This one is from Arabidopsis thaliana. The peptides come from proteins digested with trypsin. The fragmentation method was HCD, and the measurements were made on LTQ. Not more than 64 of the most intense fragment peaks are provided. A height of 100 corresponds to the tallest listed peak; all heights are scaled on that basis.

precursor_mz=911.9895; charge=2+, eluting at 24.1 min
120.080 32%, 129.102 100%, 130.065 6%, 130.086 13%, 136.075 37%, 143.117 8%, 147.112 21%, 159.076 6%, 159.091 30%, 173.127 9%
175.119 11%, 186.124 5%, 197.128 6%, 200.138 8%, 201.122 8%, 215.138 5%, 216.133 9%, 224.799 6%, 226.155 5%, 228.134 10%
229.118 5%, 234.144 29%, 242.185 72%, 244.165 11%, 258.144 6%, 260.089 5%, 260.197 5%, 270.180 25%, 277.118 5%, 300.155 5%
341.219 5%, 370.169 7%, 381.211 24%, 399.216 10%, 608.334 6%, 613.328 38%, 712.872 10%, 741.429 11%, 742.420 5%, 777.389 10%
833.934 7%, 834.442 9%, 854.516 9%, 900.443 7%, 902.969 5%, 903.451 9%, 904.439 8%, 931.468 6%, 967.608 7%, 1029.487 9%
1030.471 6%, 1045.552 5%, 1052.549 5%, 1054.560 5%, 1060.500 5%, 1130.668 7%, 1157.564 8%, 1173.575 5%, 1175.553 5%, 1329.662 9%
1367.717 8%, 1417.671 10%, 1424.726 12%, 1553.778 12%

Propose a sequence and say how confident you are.
(cam)-VLEGPLKEEYNIFSK
Certainty: high, 85%

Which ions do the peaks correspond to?
imm. F at 120.08 | a1 at 129.10 | y1-NH3 at 130.09 | imm. Y at 136.08 | y1 at 147.11 | int. NI-CO at 200.14 | y2-H2O at 216.13 | int. NI at 228.13 | y2 at 234.14 | a2 at 242.19 | int. KE at 258.14 | b2 at 270.18 | int. LEG at 300.16 | y3 at 381.21 | y5 at 608.33 | y12(2+) at 712.87 | y13(2+) at 777.39 | y14(2+) at 833.93 | y14(2+) isotope at 834.44 | y7 at 900.44 | precursor-H2O(2+) at 902.97 | y8 at 1029.49 | b9 at 1052.55 | b11 at 1329.66 | y11 at 1367.72 | y12 at 1424.73 | y13 at 1553.78

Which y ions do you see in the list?
y1, y2, y3, y5, y7, y8, y11, y12, y13 and y14.